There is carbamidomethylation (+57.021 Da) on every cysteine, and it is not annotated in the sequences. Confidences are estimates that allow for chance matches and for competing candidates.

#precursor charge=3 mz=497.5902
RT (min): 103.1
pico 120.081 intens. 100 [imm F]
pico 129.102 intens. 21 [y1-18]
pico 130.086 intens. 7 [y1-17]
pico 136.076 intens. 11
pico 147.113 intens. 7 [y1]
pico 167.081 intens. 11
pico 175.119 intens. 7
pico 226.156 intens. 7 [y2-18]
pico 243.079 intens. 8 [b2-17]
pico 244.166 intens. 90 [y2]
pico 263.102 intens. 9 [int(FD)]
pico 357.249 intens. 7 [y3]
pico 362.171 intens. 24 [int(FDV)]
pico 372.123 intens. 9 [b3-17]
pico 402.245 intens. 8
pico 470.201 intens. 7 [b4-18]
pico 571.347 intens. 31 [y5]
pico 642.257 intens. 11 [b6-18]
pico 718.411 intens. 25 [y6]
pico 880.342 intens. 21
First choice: QMEVDGIFDVLPK (high, 90%)
Share of listed intensity explained: 86% | Observed mass: 1489.749 Da

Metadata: Species: Streptococcus mutans serotype C. The sample: material: cytoplasmic membrane; medium: Terleckyj defined medium; genotype: srtA deletion. Digestion: trypsin. Instrument | Q Exactive HF.